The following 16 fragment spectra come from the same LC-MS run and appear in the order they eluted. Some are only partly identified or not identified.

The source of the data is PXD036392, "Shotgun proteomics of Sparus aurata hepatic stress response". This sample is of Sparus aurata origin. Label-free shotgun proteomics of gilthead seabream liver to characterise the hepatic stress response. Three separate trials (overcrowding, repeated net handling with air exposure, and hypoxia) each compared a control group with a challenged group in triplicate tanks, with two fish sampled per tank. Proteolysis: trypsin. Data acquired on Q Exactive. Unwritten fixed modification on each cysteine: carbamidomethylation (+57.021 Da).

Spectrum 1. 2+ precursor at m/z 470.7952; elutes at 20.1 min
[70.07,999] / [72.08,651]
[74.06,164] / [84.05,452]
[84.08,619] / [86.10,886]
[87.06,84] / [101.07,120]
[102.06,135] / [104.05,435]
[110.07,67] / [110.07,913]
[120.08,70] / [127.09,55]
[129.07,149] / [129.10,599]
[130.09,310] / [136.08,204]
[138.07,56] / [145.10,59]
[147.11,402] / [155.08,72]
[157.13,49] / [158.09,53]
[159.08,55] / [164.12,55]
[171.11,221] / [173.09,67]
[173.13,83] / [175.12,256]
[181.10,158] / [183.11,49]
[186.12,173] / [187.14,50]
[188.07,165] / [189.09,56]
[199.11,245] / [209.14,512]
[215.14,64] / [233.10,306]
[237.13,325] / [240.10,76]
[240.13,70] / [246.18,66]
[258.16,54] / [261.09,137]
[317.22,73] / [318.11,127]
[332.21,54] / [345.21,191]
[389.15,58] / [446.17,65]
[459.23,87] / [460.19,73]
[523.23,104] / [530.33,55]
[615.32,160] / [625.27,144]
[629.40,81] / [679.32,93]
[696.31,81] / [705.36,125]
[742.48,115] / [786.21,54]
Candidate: TPIVIVGNK
ID confidence: 95%
Molecular formula: C43H77N11O12; Calculated mass: 939.5753 Da; From protein: small monomeric GTPase (si:dkeyp-59c12.1, A0A671X6L1); Species: Sparus aurata
Peak assignments: 147.11 (y1), 530.33 (y5), 629.40 (y6), 742.48 (y7), 199.11 (b2), 129.10 (y1-H2O), 130.09 (y1-NH3), 181.10 (b2-H2O), 74.06 (a1), 171.11 (a2), 70.07 (immonium P), 72.08 (immonium V), 84.08 (immonium K-NH3), 86.10 (immonium L/I), 87.06 (immonium N)

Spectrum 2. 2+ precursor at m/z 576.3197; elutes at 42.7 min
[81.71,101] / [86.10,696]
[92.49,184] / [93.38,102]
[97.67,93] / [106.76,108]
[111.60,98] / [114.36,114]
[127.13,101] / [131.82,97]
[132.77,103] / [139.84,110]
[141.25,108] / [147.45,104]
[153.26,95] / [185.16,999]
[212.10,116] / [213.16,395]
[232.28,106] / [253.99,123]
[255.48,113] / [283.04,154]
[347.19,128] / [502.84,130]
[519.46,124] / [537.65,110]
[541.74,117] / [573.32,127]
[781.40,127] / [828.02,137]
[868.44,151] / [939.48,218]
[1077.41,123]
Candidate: LVASAYTVAEK
ID confidence: 90%
Molecular formula: C52H86N12O17; Calculated mass: 1150.6234 Da; From protein: 3'(2'),5'-bisphosphate nucleotidase 1 (BPNT1, A0A671XM87); Species: Sparus aurata
Peak assignments: 347.19 (y3), 781.40 (y7), 868.44 (y8), 939.48 (y9), 213.16 (b2), 185.16 (a2), 86.10 (immonium L/I)

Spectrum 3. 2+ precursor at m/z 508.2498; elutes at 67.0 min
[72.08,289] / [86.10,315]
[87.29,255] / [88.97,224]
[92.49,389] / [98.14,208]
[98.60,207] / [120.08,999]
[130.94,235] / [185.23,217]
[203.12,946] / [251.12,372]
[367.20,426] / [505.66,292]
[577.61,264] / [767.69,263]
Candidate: FMGAELYGK
ID confidence: 60%
Peak assignments: 367.20 (y3), 251.12 (a2), 86.10 (immonium L/I), 120.08 (immonium F)

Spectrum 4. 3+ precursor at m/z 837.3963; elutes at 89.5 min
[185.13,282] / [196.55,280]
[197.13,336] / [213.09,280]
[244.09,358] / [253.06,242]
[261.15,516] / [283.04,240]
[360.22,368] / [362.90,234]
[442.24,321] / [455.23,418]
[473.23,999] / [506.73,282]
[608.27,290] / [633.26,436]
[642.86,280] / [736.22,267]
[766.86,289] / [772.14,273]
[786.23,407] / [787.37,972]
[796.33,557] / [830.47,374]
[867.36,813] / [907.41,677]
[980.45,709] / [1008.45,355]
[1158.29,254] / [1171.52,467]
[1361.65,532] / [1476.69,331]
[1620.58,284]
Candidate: SVSGCSLAVQSPGGSGVLAYCPDGGK
ID confidence: 60%
Peak assignments: 261.15 (y3), 473.23 (y5), 633.26 (y6), 796.33 (y7), 867.36 (y8), 980.45 (y9), 455.23 (y5-H2O)

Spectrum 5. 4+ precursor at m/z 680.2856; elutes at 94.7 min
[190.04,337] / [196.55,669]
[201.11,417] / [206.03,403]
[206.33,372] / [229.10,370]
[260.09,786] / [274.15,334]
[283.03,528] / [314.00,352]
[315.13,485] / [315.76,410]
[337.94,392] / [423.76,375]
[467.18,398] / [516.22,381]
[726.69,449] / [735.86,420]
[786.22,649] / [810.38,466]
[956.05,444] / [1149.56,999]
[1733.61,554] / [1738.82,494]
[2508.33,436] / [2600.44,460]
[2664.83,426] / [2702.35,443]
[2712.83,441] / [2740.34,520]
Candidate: SDGMYDPMEYENHPELYTSHFR
ID confidence: 60%
Peak assignments: 810.38 (y6), 1149.56 (y9), 260.09 (b3)

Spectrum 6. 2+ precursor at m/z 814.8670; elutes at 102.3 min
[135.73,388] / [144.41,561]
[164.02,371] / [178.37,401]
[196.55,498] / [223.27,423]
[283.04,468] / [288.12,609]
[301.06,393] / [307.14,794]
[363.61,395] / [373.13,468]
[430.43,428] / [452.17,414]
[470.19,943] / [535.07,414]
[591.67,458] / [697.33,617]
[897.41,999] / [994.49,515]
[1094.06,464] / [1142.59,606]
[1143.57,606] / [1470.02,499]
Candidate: [-17.0265]-QATADYVAEYNLCK
ID confidence: 90%
Molecular formula: C71H105N17O25S; Calculated mass: 1627.7188 Da; From protein: Complement component C9 (c9, A0A671XHX8); Species: Sparus aurata
Peak assignments: 307.14 (y2), 697.33 (y5), 897.41 (y7), 470.19 (b5), 452.17 (b5-H2O), 288.12 (internal-TAD)

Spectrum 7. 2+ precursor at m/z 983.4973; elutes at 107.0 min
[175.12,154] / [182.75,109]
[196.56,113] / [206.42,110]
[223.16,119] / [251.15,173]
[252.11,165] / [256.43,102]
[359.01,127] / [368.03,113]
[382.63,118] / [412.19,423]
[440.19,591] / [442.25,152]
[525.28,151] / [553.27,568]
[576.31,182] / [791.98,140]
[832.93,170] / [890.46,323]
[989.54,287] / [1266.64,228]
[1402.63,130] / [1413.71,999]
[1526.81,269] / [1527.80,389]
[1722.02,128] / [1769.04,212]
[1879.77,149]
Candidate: STNHIFNYVNSISNSLR
ID confidence: 90%
Molecular formula: C85H132N26O28; Calculated mass: 1964.9704 Da; From protein: Fibrinogen beta chain (fgb, A0A671UJ46); Species: Sparus aurata
Peak assignments: 175.12 (y1), 576.31 (y5), 890.46 (y8), 989.54 (y9), 1266.64 (y11), 1413.71 (y12), 1526.81 (y13), 440.19 (b4), 553.27 (b5), 412.19 (a4), 525.28 (a5), 223.16 (internal-HI-CO), 251.15 (internal-HI), 252.11 (internal-NH), 1527.80 (y13 13C)

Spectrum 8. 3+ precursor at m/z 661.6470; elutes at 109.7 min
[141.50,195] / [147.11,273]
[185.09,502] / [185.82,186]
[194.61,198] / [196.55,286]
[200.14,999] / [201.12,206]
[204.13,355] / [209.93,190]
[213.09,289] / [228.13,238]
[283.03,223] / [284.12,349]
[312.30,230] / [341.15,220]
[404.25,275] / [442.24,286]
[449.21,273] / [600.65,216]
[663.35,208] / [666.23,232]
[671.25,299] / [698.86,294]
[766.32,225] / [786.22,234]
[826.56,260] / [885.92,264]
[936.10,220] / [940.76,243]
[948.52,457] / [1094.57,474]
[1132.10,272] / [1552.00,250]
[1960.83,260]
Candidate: DPAGMDPDHVWQLSSSLK
ID confidence: 90%
Molecular formula: C86H131N23O29S; Calculated mass: 1981.9204 Da; From protein: Signal peptidase complex subunit 2 (SPCS2, A0A671TIC5); Species: Sparus aurata
Peak assignments: 147.11 (y1), 948.52 (y8), 698.86 (y12 2+), 885.92 (y16 2+), 213.09 (b2), 284.12 (b3), 341.15 (b4), 766.32 (b14-H2O 2+), 185.09 (a2), 449.21 (internal-PDHV)

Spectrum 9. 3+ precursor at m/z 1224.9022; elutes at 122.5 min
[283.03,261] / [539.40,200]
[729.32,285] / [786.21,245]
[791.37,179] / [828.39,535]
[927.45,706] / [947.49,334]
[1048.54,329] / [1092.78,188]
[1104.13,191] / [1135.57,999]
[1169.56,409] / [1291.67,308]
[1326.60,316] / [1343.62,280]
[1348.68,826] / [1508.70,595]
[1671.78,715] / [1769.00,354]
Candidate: HLSFDEVVNQSSPSNCTVYCGGVSTGLTEQLMR
ID confidence: 90%
Molecular formula: C153H242N44O55S3; Calculated mass: 3671.6654 Da; From protein: Cytotoxic granule associated RNA binding protein TIA1 (tia1, A0A671XQA6); Species: Sparus aurata
Peak assignments: 947.49 (y8), 1048.54 (y9), 1135.57 (y10), 1291.67 (y12), 1348.68 (y13), 1508.70 (y14), 1671.78 (y15), 729.32 (b6), 828.39 (b7), 927.45 (b8), 1169.56 (b10), 1343.62 (b12)

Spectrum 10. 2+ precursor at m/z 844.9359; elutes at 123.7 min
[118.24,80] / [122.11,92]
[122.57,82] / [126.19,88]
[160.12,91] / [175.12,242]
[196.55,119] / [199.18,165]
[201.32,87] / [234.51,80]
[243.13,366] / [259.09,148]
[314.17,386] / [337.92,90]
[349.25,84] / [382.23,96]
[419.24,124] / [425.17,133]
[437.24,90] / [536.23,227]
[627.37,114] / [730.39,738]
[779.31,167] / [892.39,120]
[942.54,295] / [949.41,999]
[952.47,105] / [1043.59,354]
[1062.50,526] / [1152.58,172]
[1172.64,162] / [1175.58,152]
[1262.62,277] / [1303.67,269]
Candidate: LEALSLLGLQDSNCR
ID confidence: 99%
Molecular formula: C70H121N21O25S; Calculated mass: 1687.8563 Da; From protein: IQ motif containing GTPase activating protein 2 (IQGAP2, A0A671TM12); Species: Sparus aurata
Peak assignments: 175.12 (y1), 536.23 (y4), 779.31 (y6), 892.39 (y7), 949.41 (y8), 1062.50 (y9), 1175.58 (y10), 1262.62 (y11), 243.13 (b2), 314.17 (b3), 627.37 (b6)
Apparently also in the isolation window: GAEEMETVIPVDIMR/2 at m/z 845.41, with 419.24 (y3), 730.39 (y6), 942.54 (y8), 1043.59 (y9), 1172.64 (y10), 1303.67 (y11)

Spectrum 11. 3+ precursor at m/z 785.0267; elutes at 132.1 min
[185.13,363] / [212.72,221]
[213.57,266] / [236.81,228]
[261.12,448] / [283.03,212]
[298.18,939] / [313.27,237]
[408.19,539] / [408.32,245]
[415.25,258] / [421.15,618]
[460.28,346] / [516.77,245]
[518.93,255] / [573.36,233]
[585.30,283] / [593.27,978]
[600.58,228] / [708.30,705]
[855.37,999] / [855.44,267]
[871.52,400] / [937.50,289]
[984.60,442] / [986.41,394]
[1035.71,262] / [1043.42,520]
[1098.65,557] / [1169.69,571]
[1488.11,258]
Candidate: TTIVCPYFINTGMFDGCQTK
ID confidence: 90%
Molecular formula: C103H157N25O32S3; Calculated mass: 2352.0589 Da; From protein: Short chain dehydrogenase/reductase family 16C, member 5a (SDR16C5, A0A671UCR4); Species: Sparus aurata
Peak assignments: 593.27 (y5), 708.30 (y6), 855.37 (y7), 986.41 (y8), 1043.42 (y9), 415.25 (b4), 298.18 (b3-H2O), 408.19 (internal-PYF), 421.15 (internal-CPY)
Apparently also in the isolation window: LASQANIAQVLAELK/2 at m/z 784.95, with 185.13 (b2), 460.28 (y4), 573.36 (y5), 585.30 (b6), 871.52 (y8), 984.60 (y9), 1098.65 (y10), 1169.69 (y11)

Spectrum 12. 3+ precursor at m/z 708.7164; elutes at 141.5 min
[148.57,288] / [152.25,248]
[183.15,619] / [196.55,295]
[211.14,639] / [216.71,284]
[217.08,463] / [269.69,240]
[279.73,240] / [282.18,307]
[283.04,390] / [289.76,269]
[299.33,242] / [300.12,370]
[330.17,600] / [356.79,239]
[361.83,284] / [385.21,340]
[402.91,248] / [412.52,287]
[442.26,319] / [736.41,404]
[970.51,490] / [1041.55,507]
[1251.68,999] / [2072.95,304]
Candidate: ETSLSELLPLAFSPAHLGKN
ID confidence: 60%
Peak assignments: 736.41 (y7), 1041.55 (y10), 1251.68 (y12), 970.51 (b9), 300.12 (b3-H2O), 282.18 (internal-PLA), 330.17 (internal-LSE)

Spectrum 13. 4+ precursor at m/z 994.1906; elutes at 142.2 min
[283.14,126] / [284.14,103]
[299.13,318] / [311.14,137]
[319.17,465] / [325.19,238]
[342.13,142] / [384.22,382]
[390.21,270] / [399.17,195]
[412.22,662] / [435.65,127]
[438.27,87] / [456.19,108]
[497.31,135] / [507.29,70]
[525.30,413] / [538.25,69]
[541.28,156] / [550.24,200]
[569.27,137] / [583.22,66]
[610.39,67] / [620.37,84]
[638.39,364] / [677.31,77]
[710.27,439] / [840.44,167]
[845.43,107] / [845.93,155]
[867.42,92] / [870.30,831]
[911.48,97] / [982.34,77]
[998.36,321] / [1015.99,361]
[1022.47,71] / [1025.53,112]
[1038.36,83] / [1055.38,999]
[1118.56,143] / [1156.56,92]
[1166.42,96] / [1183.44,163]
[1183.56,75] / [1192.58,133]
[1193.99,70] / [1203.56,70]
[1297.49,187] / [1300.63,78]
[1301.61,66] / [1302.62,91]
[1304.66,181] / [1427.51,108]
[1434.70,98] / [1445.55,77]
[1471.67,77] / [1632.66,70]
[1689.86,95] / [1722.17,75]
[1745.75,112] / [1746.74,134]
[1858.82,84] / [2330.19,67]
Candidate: SPNIILSDANMEDAVEQSHFALFFNQGQCCCAGSR
ID confidence: 99%
Molecular formula: C166H253N49O57S4; Calculated mass: 3972.7288 Da; From protein: aldehyde dehydrogenase (NAD(+)) (ALDH2, A0A671XID6); Species: Sparus aurata
Peak assignments: 319.17 (y3), 390.21 (y4), 550.24 (y5), 710.27 (y6), 870.30 (y7), 435.65 (y7 2+), 998.36 (y8), 1055.38 (y9), 1183.44 (y10), 1297.49 (y11), 299.13 (b3), 412.22 (b4), 525.30 (b5), 638.39 (b6), 840.44 (b8), 911.48 (b9), 1025.53 (b10), 1156.56 (b11), 1471.67 (b14), 1038.36 (y9-NH3), 1166.42 (y10-NH3), 583.22 (y10-H2O 2+), 1427.51 (y12-NH3), 1193.99 (y20-NH3 2+), 507.29 (b5-H2O), 620.37 (b6-H2O), 384.22 (a4), 497.31 (a5), 610.39 (a6), 325.19 (internal-PNI), 438.27 (internal-PNII)

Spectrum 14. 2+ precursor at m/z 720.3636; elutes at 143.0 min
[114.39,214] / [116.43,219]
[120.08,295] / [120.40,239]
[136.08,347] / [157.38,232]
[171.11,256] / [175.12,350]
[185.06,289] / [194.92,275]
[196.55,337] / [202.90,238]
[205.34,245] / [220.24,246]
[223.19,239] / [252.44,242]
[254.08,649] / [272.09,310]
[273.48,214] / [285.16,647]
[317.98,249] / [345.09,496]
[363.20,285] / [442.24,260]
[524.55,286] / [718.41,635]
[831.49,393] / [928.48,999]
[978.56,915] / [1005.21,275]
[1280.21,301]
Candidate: DCSVFIEILSTR
ID confidence: 90%
Molecular formula: C62H102N16O21S; Calculated mass: 1438.7126 Da
Peak assignments: 175.12 (y1), 363.20 (y3), 718.41 (y6), 831.49 (y7), 978.56 (y8), 345.09 (b3-H2O), 120.08 (immonium F)

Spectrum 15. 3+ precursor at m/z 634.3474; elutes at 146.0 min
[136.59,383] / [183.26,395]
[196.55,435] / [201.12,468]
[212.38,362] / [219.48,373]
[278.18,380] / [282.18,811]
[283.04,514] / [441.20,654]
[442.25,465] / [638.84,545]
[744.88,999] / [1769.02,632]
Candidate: LSVLPDDLIWDVFGRR
ID confidence: 60%
Peak assignments: 638.84 (y10 2+), 744.88 (y12 2+), 201.12 (b2), 282.18 (b3-H2O), 441.20 (internal-LPDD)

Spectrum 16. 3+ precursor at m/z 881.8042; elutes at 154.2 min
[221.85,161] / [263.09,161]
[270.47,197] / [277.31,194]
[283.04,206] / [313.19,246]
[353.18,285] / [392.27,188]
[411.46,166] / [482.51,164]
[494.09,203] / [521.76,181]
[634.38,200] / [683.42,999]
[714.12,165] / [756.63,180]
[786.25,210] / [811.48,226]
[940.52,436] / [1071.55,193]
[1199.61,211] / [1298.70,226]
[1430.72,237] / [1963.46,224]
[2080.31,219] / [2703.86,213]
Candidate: ELQALYALQALMVQMEQPANLLR
ID confidence: 90%
Molecular formula: C117H195N31O34S2; Calculated mass: 2642.3924 Da; From protein: Eukaryotic translation initiation factor 4 gamma 1 (EIF4G1, A0A671XZG8); Species: Sparus aurata
Peak assignments: 683.42 (y6), 811.48 (y7), 940.52 (y8), 1071.55 (y9), 1199.61 (y10), 353.18 (b3-H2O), 313.19 (internal-LQA)